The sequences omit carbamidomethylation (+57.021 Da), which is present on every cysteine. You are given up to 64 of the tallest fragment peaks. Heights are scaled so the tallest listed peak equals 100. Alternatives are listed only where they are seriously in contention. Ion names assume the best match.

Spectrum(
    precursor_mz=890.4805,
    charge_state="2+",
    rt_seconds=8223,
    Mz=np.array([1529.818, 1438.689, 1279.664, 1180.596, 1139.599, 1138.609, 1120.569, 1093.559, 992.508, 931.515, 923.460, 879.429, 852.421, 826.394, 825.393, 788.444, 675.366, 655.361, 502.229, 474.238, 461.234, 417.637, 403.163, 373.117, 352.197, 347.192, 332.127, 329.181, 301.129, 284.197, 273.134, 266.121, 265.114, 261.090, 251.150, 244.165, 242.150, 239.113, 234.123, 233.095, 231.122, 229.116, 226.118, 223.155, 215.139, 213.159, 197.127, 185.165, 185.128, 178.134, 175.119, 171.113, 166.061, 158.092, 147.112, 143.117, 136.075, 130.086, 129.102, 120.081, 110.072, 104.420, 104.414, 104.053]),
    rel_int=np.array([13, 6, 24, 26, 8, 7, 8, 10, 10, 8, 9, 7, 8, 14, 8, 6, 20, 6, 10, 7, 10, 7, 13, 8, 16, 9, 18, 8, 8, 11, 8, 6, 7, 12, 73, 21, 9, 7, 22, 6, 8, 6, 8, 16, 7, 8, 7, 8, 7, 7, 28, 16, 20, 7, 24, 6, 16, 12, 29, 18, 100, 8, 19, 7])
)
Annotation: immonium H 110.072; y1-H2O 129.102; y1-NH3 130.086; y1 147.112; a2 223.155; b2 251.150; y3-H2O 329.181; y3 347.192; b3 352.197; y4 461.234; y6 675.366; y7 788.444; b8 879.429; b9 992.508; y14 1529.818
Peptide: LHTNQGDIIITLNAEK, 0.99
PTMs: none | Theoretical neutral mass: 1778.9527 Da | Matched intensity: 40% | Backbone bonds with an ion: 8 of 15 | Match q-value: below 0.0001 | Taxon: Bordetella bronchiseptica | Order not fixed by the main ion series: L1-H2, N4-I8, T11-L12, A14-E15

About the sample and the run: The sample is from Bordetella bronchiseptica. Recorded for this sample: material: cells; medium: Stainer-Scholte medium. Digested with trypsin. The experiment used Q Exactive as its mass spectrometer.